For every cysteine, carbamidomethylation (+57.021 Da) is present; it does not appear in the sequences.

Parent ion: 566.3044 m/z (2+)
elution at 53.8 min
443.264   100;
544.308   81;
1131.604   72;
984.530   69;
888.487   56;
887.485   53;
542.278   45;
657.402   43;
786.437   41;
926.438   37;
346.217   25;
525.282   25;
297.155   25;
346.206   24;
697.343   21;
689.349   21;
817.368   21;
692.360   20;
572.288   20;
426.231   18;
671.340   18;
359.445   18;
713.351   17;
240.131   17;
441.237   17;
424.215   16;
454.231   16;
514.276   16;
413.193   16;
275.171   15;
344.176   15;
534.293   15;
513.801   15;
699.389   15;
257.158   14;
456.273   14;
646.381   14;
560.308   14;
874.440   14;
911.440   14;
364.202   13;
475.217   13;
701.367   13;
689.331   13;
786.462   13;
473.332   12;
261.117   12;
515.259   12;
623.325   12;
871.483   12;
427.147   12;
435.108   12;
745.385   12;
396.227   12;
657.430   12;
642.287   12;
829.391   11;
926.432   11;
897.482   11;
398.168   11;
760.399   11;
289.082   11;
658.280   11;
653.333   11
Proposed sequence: FPTELTPAQK
Assignment confidence: near certain, 99%
Elemental formula: C52H82N12O16 | Precursor mass error: -2.6 ppm | Backbone bonds with an ion: 8 of 9 | Taxon: Schizosaccharomyces pombe
Ions assigned:
275.17  y2
297.16  internal PAQ
346.21  y3
426.23  y4-NH3
441.24  internal PTEL
443.26  y4
475.22  b4
542.28  internal PTELT
544.31  y5
657.40  y6
671.34  b6-H2O
689.35  b6
786.44  y7
887.49  y8
888.49  y8 isotope
984.53  y9
1131.60  prec

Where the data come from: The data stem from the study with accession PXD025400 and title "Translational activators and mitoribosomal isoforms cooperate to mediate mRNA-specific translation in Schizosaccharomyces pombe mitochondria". Sample origin: Schizosaccharomyces pombe 927. Sample conditions: material: mitochondria; extract: anti-cMyc immunoprecipitate. The enzyme used for digestion was trypsin. Run on timsTOF Pro.